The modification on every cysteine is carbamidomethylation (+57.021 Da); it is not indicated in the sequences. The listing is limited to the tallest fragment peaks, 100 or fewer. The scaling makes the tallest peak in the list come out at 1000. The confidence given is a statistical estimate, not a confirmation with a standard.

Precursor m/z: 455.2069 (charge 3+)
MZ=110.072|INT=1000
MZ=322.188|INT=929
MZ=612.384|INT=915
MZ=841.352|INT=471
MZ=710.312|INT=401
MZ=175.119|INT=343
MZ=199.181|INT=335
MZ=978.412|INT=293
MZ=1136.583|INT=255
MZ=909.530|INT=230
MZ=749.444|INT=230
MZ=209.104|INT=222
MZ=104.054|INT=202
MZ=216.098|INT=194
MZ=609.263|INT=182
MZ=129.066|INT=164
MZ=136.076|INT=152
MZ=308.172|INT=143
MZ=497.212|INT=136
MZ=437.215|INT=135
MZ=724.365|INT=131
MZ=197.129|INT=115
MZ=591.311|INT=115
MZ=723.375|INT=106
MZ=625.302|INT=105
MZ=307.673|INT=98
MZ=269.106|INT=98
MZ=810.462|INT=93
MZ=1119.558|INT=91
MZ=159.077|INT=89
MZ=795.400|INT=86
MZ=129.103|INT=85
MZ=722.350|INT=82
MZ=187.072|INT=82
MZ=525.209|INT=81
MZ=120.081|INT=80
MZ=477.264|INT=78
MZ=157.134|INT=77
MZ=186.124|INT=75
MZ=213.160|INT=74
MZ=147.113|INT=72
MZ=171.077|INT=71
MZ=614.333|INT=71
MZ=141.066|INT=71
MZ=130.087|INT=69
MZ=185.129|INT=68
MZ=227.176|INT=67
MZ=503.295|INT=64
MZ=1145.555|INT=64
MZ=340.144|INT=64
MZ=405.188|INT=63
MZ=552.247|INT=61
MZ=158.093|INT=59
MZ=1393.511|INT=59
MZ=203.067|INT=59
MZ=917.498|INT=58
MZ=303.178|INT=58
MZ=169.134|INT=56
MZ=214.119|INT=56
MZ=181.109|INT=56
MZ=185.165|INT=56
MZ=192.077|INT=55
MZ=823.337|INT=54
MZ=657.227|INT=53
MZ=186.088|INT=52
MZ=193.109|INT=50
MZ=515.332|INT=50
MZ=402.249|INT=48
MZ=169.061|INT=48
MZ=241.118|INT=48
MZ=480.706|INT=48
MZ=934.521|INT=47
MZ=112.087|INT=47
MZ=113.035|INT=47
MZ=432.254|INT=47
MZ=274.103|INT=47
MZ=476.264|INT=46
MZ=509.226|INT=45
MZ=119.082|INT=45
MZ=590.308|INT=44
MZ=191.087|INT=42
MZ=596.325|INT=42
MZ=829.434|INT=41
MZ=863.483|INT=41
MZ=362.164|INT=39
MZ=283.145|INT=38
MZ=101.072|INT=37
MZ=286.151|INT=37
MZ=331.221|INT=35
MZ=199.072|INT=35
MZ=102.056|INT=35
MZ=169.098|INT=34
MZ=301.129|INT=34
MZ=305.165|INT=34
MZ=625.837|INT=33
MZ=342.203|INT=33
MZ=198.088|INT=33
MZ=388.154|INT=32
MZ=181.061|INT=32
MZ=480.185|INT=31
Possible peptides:
1. TNVAHMTGDDFR 99%
Calculated mass: 1362.5986 Da | Matched intensity: 41% | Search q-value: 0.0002 | Taxon: Streptomyces rimosus | Neutral mass: 1362.599 Da
Explained peaks: 110.072 (imm H) | 322.188 (y2) | 841.352 (y7) | 710.312 (y6) | 175.119 (y1) | 978.412 (y8) | 104.054 (imm M) | 216.098 (b2) | 609.263 (y5) | 308.172 (internal VAH) | 437.215 (y3) | 120.081 (imm F) | 340.144 (internal AHM) | 552.247 (y4) | 158.093 (y1-NH3) | 823.337 (y7-H2O) | 480.706 (y8-H2O++) | 112.087 (imm R-NH3) | 274.103 (internal TGD) | 199.072 (b2-NH3) | 305.165 (y2-NH3) | 198.088 (b2-H2O)

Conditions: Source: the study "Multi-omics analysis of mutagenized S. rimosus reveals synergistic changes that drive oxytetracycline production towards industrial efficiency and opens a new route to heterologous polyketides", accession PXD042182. Species of origin: Streptomyces rimosus subsp. rimosus. Conditions of this sample: material: cells. Enzyme: trypsin. Measured on Q Exactive HF. Multiply charged fragments may be listed at their singly charged m/z, since the data were charge-deconvoluted.